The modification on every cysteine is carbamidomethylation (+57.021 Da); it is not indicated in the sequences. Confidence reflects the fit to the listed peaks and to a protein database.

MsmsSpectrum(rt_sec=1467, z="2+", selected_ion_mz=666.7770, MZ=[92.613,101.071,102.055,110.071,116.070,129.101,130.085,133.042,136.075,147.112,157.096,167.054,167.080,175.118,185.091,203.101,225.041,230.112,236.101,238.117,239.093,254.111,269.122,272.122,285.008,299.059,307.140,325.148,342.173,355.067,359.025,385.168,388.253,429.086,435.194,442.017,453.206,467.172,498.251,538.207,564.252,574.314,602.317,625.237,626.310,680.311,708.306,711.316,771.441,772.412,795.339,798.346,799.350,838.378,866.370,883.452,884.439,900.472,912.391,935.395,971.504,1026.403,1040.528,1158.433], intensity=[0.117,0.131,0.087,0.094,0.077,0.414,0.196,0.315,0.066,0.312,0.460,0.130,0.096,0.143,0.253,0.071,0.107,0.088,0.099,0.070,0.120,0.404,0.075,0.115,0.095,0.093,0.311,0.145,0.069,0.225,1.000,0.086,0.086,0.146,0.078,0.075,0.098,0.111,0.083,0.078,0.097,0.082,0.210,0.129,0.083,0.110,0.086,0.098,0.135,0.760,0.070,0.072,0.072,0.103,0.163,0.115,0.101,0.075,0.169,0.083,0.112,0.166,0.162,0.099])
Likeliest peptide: YRDCISACCK
ID confidence: 99%
Mods: only the fixed ones
Theoretical neutral mass: 1331.5421 Da
Precursor error: -2.0 ppm
Backbone bonds with an ion: 6 of 9
Protein match: Serine peptidase inhibitor, Kunitz type 1 a (spint1a, A0A671XD07)
Stretches of unproven order: Y1-D3, C4-I5
Peak assignments: 147.112: y_1 | 307.140: y_2 | 467.172: y_3 | 538.207: y_4 | 625.237: y_5 | 435.194: b_3 | 708.306: b_5 | 795.339: b_6 | 866.370: b_7 | 1026.403: b_8 | 129.101: y_1-H2O | 130.085: y_1-NH3 | 680.311: a_5 | 838.378: a_7 | 133.042: C(cam) immonium | 136.075: Y immonium

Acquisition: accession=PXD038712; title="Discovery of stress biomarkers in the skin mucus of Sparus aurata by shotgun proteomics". organism=Sparus aurata. Sample conditions: material: skin mucus; treatment: repeated net-handling. Cleavage enzyme: trypsin. Tandem mass spectra were obtained on Q Exactive.